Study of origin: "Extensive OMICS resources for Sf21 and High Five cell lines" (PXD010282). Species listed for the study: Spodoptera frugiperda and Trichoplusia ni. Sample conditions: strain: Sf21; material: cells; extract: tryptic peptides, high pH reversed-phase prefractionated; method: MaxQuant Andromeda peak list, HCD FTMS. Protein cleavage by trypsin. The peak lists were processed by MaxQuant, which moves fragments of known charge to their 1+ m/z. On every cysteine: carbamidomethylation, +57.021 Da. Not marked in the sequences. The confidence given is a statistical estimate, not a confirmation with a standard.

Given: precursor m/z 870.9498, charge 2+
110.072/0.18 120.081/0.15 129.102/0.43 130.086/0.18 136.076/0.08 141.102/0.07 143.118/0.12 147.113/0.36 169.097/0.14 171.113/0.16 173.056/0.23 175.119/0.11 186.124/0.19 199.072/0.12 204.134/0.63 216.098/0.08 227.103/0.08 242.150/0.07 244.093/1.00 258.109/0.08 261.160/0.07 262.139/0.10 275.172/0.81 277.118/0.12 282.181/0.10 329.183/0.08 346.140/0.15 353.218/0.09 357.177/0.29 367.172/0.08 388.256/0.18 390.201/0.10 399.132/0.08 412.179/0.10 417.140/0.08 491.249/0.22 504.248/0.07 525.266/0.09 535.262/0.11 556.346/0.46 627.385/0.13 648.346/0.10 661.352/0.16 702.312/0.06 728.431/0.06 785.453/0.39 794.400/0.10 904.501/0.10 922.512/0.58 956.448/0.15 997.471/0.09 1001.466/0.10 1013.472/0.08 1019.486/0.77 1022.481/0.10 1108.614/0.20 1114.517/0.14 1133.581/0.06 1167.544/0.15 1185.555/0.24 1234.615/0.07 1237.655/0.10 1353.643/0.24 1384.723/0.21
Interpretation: N(+0.98)GALFESVHGTAPAIAGK, probability 99%
Formula: C77H121N21O25
Calculated monoisotopic mass: 1739.8842 Da
Precursor mass error: +0.5 ppm
Explained intensity: 74%
Measured neutral mass: 1739.885 Da
Order not fixed by the main ion series: N1-G2, S7-V8, P13-A14
Assignments:
110.072/0.18(immonium H) 120.081/0.15(immonium F) 129.102/0.43(y_1-H2O) 130.086/0.18(y_1-NH3) 136.076/0.08(unknown) 141.102/0.07(internal AP-CO) 143.118/0.12(unknown) 147.113/0.36(y_1) 169.097/0.14(internal AP) 171.113/0.16(unknown) 173.056/0.23(b_2) 175.119/0.11(unknown) 186.124/0.19(y_2-H2O) 199.072/0.12(unknown) 204.134/0.63(y_2) 216.098/0.08(a_3) 227.103/0.08(unknown) 242.150/0.07(internal GAL) 244.093/1.00(b_3) 258.109/0.08(unknown) 261.160/0.07(internal LF) 262.139/0.10(unknown) 275.172/0.81(y_3) 277.118/0.12(internal FE) 282.181/0.10(internal PAI) 329.183/0.08(a_4) 346.140/0.15(unknown) 353.218/0.09(internal APAI) 357.177/0.29(b_4) 367.172/0.08(internal HGTA) 388.256/0.18(y_4) 390.201/0.10(internal LFE) 399.132/0.08(unknown) 412.179/0.10(unknown) 417.140/0.08(unknown) 491.249/0.22(unknown) 504.248/0.07(b_5) 525.266/0.09(unknown) 535.262/0.11(unknown) 556.346/0.46(y_6) 627.385/0.13(y_7) 648.346/0.10(unknown) 661.352/0.16(unknown) 702.312/0.06(b_7-H2O) 728.431/0.06(y_8) 785.453/0.39(y_9) 794.400/0.10(unknown) 904.501/0.10(y_10-H2O) 922.512/0.58(y_10) 956.448/0.15(b_9) 997.471/0.09(unknown) 1001.466/0.10(unknown) 1013.472/0.08(b_10) 1019.486/0.77(unknown) 1022.481/0.10(unknown) 1108.614/0.20(y_12) 1114.517/0.14(b_11) 1133.581/0.06(unknown) 1167.544/0.15(b_12-H2O) 1185.555/0.24(b_12) 1234.615/0.07(unknown) 1237.655/0.10(y_13) 1353.643/0.24(b_14) 1384.723/0.21(y_14)